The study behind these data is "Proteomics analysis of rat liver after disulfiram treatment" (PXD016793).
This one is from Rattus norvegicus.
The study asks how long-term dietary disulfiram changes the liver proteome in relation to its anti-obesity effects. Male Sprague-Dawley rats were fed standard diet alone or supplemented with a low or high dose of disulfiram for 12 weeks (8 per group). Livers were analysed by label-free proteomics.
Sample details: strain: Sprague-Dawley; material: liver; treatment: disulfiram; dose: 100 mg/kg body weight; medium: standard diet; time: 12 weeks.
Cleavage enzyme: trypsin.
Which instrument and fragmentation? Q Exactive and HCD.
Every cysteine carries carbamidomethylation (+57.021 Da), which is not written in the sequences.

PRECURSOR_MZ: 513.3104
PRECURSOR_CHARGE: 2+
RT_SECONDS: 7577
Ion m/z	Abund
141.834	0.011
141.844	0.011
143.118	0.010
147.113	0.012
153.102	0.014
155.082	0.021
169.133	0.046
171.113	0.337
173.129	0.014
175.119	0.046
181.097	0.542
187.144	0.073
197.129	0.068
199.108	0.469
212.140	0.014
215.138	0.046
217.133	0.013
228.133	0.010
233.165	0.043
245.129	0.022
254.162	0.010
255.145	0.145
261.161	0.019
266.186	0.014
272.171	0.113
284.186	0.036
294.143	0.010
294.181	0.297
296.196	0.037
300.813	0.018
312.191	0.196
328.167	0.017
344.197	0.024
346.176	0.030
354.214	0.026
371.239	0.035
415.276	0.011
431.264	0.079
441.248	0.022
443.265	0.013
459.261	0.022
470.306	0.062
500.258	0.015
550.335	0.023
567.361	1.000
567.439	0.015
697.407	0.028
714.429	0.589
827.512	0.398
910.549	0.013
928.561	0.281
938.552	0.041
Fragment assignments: 169.133 = internal PV-28, 171.113 = a2, 175.119 = y1, 181.097 = b2-18, 187.144 = internal TI-28, 197.129 = internal PV, 199.108 = b2, 215.138 = internal TI, 217.133 = internal FP-28, 233.165 = internal IF-28, 245.129 = internal FP, 254.162 = y2-18, 255.145 = y2-17, 261.161 = internal IF, 272.171 = y2, 284.186 = y5(2+), 294.181 = b3-18, 296.196 = internal PVV, 312.191 = b3, 344.197 = internal FPV, 354.214 = y3-17, 371.239 = y3, 431.264 = a4, 441.248 = b4-18, 443.265 = internal FPVV, 459.261 = b4, 470.306 = y4, 550.335 = y5-17, 567.361 = y5, 697.407 = y6-17, 714.429 = y6, 827.512 = y7, 910.549 = y8-18, 928.561 = y8
Possible peptides:
1. PTIFPVVPR (secure)
Modifications: none
Share of listed intensity explained: 95%
Peptide ends: one end was not made by the enzyme
Residues whose order the peaks leave open: none